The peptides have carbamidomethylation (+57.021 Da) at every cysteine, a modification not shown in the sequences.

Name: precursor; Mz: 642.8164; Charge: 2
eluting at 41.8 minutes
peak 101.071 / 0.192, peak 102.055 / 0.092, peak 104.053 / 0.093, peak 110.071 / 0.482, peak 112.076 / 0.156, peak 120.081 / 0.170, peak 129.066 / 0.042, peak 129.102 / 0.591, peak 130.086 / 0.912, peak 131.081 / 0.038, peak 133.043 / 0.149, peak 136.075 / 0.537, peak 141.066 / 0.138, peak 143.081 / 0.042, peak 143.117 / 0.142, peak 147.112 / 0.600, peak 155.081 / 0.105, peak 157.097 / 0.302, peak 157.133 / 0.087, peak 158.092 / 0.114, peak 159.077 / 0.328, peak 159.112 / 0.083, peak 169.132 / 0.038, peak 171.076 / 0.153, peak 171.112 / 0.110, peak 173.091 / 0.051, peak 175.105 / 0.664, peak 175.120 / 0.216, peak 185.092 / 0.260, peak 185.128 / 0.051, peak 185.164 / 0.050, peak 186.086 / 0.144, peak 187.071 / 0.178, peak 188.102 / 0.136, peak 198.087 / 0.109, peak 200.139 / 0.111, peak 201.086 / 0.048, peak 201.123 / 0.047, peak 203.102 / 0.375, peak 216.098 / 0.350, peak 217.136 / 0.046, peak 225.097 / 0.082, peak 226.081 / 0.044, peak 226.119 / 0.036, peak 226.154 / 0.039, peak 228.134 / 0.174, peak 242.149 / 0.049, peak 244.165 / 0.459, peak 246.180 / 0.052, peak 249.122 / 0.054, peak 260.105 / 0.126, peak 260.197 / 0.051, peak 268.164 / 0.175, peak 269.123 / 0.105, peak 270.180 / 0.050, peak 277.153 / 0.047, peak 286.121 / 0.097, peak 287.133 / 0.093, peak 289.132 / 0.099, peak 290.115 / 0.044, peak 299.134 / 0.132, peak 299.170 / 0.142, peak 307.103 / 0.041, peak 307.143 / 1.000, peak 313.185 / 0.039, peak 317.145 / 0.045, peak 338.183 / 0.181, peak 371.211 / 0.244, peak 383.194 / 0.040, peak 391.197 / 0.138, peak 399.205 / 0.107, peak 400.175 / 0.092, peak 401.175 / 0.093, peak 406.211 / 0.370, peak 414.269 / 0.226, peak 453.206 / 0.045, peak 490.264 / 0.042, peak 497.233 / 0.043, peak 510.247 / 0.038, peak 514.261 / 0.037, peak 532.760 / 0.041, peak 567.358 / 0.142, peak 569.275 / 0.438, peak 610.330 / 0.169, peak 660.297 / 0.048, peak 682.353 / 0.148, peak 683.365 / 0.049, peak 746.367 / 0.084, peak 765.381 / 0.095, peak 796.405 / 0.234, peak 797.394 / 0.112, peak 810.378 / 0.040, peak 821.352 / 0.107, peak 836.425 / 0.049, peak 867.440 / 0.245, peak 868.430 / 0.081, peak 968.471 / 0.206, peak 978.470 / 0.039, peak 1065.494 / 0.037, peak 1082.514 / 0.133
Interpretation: TTNTANLYVCK
P(correct): 0.99
Chemical formula: C54H89N15O19S
Mass error: +0.2 ppm
Assigned peaks: 129.10 [y1-H2O]; 130.09 [y1-NH3]; 133.04 [imm(C(cam))]; 136.08 [imm(Y)]; 147.11 [y1]; 155.08 [int. TA-H2O]; 158.09 [int. AN-CO]; 173.09 [int. TA]; 175.11 [a2]; 185.09 [b2-H2O]; 186.09 [int. AN]; 188.10 [int. TN-CO]; 198.09 [int. TN-H2O]; 200.14 [int. NL-CO]; 203.10 [b2]; 216.10 [int. TN]; 228.13 [int. NL]; 260.11 [int. VC]; 269.12 [int. NTA-H2O]; 277.15 [int. LY]; 287.13 [int. NTA]; 289.13 [y2-H2O]; 290.12 [y2-NH3]; 299.13 [b3-H2O]; 299.17 [int. ANL]; 307.14 [y2]; 317.15 [b3]; 391.20 [int. NLY]; 400.18 [b4-H2O]; 401.18 [int. NTAN]; 406.21 [y3]; 490.26 [int. NLYV]; 532.76 [y9-H2O^2]; 569.28 [y4]; 682.35 [y5]; 796.41 [y6]; 867.44 [y7]; 968.47 [y8]; 978.47 [b9]; 1065.49 [y9-NH3]; 1082.51 [y9]

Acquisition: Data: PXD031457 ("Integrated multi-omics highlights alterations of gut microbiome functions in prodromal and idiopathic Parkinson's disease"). Recorded for this sample: organism: human gut metagenome; material: feces. The peptides come from proteins digested with trypsin. Acquired on Q Exactive HF.